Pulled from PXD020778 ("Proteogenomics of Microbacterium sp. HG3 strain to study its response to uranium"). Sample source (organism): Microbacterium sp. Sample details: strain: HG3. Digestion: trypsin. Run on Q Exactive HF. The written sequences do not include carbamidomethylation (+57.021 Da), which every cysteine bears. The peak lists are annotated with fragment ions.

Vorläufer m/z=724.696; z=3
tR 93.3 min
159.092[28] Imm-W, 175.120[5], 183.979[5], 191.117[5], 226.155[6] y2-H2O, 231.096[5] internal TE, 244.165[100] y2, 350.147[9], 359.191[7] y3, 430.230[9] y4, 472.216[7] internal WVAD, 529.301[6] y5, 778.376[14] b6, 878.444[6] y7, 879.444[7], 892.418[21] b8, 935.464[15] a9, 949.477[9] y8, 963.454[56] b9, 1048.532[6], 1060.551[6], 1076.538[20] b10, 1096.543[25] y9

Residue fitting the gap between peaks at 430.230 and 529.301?
Gap of 99.071 observed, consistent with residue mass 99.068 for valine (V).

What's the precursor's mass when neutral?
2171.066 Da = 3 × (m/z − 1.00728).

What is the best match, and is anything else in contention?
RYTEIDGGAIFAYWVADPK [99%]